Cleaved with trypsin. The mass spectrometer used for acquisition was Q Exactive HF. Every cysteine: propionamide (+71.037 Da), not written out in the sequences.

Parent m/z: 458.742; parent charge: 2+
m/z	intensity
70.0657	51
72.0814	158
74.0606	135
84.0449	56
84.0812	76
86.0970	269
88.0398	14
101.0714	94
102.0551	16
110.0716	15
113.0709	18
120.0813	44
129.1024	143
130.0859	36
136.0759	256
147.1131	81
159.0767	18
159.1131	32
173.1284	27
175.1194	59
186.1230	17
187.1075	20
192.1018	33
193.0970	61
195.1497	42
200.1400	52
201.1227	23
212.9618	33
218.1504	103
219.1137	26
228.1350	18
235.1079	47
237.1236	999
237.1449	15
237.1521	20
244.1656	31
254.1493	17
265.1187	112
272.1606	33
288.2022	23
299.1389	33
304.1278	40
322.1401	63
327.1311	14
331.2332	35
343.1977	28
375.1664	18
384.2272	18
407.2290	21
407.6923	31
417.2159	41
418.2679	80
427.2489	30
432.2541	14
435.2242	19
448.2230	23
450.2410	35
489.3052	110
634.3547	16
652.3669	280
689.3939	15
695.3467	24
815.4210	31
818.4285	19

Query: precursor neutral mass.
That works out to 915.469 Da: (m/z − 1.00728) × 2.

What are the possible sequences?
1. TYYASIAK	99%

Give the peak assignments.
237.1236	a(2)
652.3669	y(6)
86.0970	imm. L/I
136.0759	imm. Y
129.1024	y(1)-H2O
74.0606	a(1)
265.1187	b(2)
489.3052	y(5)
218.1504	y(2)
147.1131	y(1)
418.2679	y(4)
84.0812	imm. K-NH3
322.1401	YAS internal
200.1400	y(2)-H2O
235.1079	YA internal
304.1278	YAS-H2O internal
130.0859	y(1)-NH3
331.2332	y(3)
272.1606	ASI internal
343.1977	ASIA internal
201.1227	y(2)-NH3
435.2242	YASI internal
159.0767	AS internal
254.1493	ASI-H2O internal
634.3547	y(6)-H2O

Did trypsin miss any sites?
None.

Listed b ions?
b2.

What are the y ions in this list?
y1, y2, y3, y4, y5 and y6.

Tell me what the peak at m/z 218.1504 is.
Peak m/z 218.1504 -> y(2): the last 2 residues (AK), charge 1+.